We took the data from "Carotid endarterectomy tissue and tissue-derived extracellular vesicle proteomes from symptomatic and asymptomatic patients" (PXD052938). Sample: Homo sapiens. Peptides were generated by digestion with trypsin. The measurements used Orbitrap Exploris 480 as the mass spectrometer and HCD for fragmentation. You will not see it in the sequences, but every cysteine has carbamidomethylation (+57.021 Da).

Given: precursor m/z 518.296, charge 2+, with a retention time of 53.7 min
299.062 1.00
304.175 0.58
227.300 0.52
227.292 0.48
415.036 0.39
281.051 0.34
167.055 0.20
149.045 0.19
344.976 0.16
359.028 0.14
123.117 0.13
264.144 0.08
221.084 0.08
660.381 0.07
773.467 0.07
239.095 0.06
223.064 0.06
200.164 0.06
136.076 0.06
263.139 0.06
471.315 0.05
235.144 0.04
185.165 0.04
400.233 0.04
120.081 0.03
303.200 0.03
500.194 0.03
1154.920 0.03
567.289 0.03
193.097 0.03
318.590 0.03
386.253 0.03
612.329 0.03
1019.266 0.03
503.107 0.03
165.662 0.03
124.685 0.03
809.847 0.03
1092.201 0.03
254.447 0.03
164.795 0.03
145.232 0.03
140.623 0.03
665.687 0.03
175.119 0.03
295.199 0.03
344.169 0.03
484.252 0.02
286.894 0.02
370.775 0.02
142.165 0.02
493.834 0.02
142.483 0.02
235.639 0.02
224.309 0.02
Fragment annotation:
ion	m/z
immonium F	120.08
y(2)	263.14
b(6)	660.38
b(7)	773.47
Putative peptide: LKVDGFLPF
Estimated confidence: 0.80